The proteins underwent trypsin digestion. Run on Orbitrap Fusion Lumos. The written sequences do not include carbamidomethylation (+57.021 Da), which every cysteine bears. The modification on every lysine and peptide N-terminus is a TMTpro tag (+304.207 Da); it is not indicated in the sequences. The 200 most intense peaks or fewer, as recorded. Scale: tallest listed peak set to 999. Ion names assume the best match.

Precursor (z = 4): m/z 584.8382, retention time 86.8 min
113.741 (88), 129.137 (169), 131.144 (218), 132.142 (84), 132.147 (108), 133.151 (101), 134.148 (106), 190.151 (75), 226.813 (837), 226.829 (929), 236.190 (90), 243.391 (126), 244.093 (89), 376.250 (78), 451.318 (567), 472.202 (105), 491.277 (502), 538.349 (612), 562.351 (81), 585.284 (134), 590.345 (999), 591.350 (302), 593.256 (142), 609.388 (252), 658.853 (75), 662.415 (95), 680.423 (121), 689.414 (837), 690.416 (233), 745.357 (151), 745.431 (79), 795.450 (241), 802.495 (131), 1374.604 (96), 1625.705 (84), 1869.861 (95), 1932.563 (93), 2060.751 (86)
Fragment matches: y1 +K at 451.32; y2 +S at 538.35; y3 +A at 609.39; y4 +A at 680.42; y5 +D at 795.45; b1 +A at 376.25; b2 +D at 491.28; b3 +V at 590.35; b4 +V at 689.41; b5 +L at 802.50; y4-H2O at 662.42; a3 at 562.35; tag reporter at 129.14; tag reporter at 131.14; tag reporter at 132.14; tag reporter at 132.15; tag reporter at 133.15; tag reporter at 134.15; b3 isotope at 591.35; b4 isotope at 690.42
Shortlist:
#1 ADVVLGLDNNLLDAASK: 0.99
Modified residues: only the fixed ones
Monoisotopic mass: 2335.3244 Da
Error: -0.3 ppm
Explained intensity: 63%
Backbone bonds with an ion: 10 of 16